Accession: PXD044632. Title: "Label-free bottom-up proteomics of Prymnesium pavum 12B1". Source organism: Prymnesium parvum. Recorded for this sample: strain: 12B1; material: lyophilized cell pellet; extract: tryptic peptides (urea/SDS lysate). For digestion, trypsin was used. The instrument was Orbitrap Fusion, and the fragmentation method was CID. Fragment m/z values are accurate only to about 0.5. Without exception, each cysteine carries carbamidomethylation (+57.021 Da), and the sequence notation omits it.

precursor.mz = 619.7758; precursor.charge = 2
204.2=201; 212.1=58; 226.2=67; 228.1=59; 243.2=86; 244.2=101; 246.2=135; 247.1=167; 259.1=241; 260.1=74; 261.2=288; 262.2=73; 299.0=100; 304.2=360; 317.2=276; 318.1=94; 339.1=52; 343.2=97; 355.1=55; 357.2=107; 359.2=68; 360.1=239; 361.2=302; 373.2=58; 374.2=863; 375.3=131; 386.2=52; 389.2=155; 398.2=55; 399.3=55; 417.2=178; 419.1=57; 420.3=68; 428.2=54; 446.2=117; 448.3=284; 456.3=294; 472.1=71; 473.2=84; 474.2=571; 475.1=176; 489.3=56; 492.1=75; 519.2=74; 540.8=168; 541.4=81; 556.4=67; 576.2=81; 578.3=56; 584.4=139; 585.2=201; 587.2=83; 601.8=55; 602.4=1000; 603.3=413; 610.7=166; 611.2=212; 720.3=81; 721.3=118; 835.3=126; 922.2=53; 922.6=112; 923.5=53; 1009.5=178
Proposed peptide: ASASSDSDSLNGK
Confidence: firm
Modifications: none; Molecular formula: C47H79N15O24; Precursor error: -4.2 ppm; Bonds covered: 8 of 12; Species: Prymnesium parvum
Fragment assignments:
204.2=201 <y2>; 212.1=58 <b3-18>; 226.2=67 <none>; 228.1=59 <none>; 243.2=86 <none>; 244.2=101 <none>; 246.2=135 <none>; 247.1=167 <none>; 259.1=241 <none>; 260.1=74 <none>; 261.2=288 <none>; 262.2=73 <none>; 299.0=100 <none>; 304.2=360 <none>; 317.2=276 <b4>; 318.1=94 <none>; 339.1=52 <none>; 343.2=97 <none>; 355.1=55 <none>; 357.2=107 <none>; 359.2=68 <none>; 360.1=239 <none>; 361.2=302 <none>; 373.2=58 <none>; 374.2=863 <none>; 375.3=131 <none>; 386.2=52 <b5-18>; 389.2=155 <none>; 398.2=55 <none>; 399.3=55 <none>; 417.2=178 <none>; 419.1=57 <none>; 420.3=68 <none>; 428.2=54 <none>; 446.2=117 <none>; 448.3=284 <none>; 456.3=294 <none>; 472.1=71 <none>; 473.2=84 <none>; 474.2=571 <none>; 475.1=176 <none>; 489.3=56 <none>; 492.1=75 <none>; 519.2=74 <b6>; 540.8=168 <y11(2+)>; 541.4=81 <none>; 556.4=67 <none>; 576.2=81 <none>; 578.3=56 <a7>; 584.4=139 <y12(2+)>; 585.2=201 <none>; 587.2=83 <none>; 601.8=55 <none>; 602.4=1000 <none>; 603.3=413 <none>; 610.7=166 <parent-18(2+)>; 611.2=212 <none>; 720.3=81 <y7>; 721.3=118 <b8>; 835.3=126 <y8>; 922.2=53 <none>; 922.6=112 <y9>; 923.5=53 <y9 isotope>; 1009.5=178 <y10>